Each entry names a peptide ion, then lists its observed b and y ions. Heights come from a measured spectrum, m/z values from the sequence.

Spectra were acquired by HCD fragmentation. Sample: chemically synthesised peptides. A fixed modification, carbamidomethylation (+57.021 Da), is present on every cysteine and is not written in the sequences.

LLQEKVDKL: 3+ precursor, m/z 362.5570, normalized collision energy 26
132.102=10[y1] 227.175=9[b2] 260.197=12[y2] 301.697=2[y5^2+] 366.219=2[y6^2+]
375.224=7[y3] 430.248=41[y7^2+] 474.292=11[y4] 477.785=8[b8^2+] 486.790=100[y8^2+]
602.387=11[y5] 731.430=29[y6] 859.488=16[y7]

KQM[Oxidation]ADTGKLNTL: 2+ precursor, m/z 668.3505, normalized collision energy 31
132.102=12[y1] 233.150=74[y2] 257.161=38[b2] 347.193=31[y3] 404.196=26[b3]
460.277=17[y4] 475.233=24[b4] 495.258=48[b9^2+] 552.279=100[b10^2+] 602.803=90[b11^2+]
604.303=36[y11^2+] 691.308=22[b6] 746.441=57[y7] 748.329=43[b7] 861.468=40[y8]
876.424=76[b8] 932.505=45[y9] 989.508=52[b9] 1079.540=53[y10] 1103.551=22[b10]
1207.599=29[y11]

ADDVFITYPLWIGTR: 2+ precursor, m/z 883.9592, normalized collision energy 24
175.119=2[y1] 187.071=1[b2] 276.167=2[y2] 302.098=33[b3] 333.188=18[y3]
401.167=35[b4] 446.272=11[y4] 548.235=45[b5] 632.352=6[y5] 661.319=33[b6]
683.880=5[y11^2+] 745.436=2[y6] 762.367=18[b7] 842.488=100[y7] 925.430=12[b8]
1005.552=50[y8] 1106.599=89[y9] 1219.683=39[y10] 1366.752=30[y11] 1434.730=1[b12]

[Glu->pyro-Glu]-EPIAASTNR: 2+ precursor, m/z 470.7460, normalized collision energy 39
175.119=45[y1] 209.092=53[b2] 289.162=7[y2] 322.176=17[b3] 390.210=18[y3]
393.213=17[b4] 477.242=100[y4] 548.279=96[y5] 619.316=88[y6] 732.400=28[y7]

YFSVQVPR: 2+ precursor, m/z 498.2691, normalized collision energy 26
272.172=9[y2] 311.139=22[b2] 371.240=7[y3] 398.171=6[b3] 416.737=3[y7^2+]
499.299=21[y4] 598.367=11[y5] 685.399=100[y6] 832.468=12[y7]

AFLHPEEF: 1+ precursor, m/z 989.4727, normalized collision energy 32
166.086=8[y1] 219.113=23[b2] 332.197=9[b3] 469.256=100[b4] 521.224=51[y4]
658.283=16[y5] 695.351=9[b6] 824.394=14[b7]

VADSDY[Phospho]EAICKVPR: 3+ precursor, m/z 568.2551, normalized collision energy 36
171.113=32[b2] 175.119=27[y1] 272.172=100[y2] 286.140=8[b3] 330.187=4[y5^2+]
371.240=37[y3] 422.247=4[y7^2+] 486.768=9[y8^2+] 499.335=26[y4] 608.283=19[y9^2+]
659.366=88[y5] 665.797=19[y10^2+] 709.313=25[y11^2+] 766.826=21[y12^2+] 772.450=35[y6]
802.345=16[y13^2+] 843.487=47[y7] 972.530=26[y8] 1215.559=4[y9]

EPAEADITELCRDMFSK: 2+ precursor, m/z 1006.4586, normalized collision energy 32
147.113=40[y1] 227.103=9[b2] 234.145=86[y2] 298.140=34[b3] 427.182=9[b4]
498.219=17[b5] 512.254=46[y4] 613.246=14[b6] 700.339=37[y11^2+] 726.330=20[b7]
783.382=26[y6] 793.371=23[y13^2+] 857.892=17[y14^2+] 893.411=29[y15^2+] 941.937=51[y16^2+]
943.412=51[y7] 1056.496=46[y8] 1185.539=43[y9] 1286.587=100[y10] 1399.671=37[y11]
1514.698=23[y12] 1585.735=31[y13]

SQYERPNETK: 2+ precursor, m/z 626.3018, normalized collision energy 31
147.113=35[y1] 216.098=75[b2] 248.160=65[y2] 379.161=10[b3] 502.725=5[b8^2+]
518.757=20[y8^2+] 582.786=10[y9^2+] 588.299=20[y5] 664.305=20[b5] 744.400=20[y6]
873.442=25[y7] 875.401=10[b7] 1004.443=75[b8] 1036.506=100[y8] 1105.491=25[b9]

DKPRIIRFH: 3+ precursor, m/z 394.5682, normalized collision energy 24
156.077=2[y1] 244.129=2[b2] 343.211=1[y5^2+] 440.280=2[b7^2+] 469.788=100[y7^2+]
513.814=1[b8^2+] 533.835=3[y8^2+]

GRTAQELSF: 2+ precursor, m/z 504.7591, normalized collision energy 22
166.086=58[y1] 253.118=84[y2] 322.162=8[b6^2+] 366.202=4[y3] 378.704=19[b7^2+]
386.215=2[b4] 422.220=40[b8^2+] 495.245=5[y4] 514.273=12[b5] 643.316=36[b6]
756.400=100[b7] 843.432=57[b8]